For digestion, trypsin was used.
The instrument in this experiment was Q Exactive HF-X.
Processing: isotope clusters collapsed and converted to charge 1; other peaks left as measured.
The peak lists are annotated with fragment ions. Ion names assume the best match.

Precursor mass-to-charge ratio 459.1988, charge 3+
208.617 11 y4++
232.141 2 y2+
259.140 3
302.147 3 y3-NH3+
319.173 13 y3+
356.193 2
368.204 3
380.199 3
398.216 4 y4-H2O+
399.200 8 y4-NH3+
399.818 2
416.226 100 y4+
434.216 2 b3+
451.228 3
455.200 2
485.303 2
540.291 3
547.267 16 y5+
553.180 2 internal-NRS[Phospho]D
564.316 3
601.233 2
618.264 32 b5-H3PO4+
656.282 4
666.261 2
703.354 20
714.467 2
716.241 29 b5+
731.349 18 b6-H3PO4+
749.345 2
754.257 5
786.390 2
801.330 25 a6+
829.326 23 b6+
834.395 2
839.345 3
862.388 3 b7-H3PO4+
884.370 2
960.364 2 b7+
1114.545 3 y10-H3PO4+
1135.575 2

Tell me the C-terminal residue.
Arginine, R.

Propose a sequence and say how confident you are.
YNRS[Phospho]DIMPSGR
ID confidence: 99%

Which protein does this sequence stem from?
Pumilio homolog 2 (PUM2, Q8TB72), residues 697 to 707.

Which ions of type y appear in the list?
y2, y3, y4 and y5.

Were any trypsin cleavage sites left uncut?
The sequence shows 1: after R3.

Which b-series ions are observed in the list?
b3, b5, b6 and b7.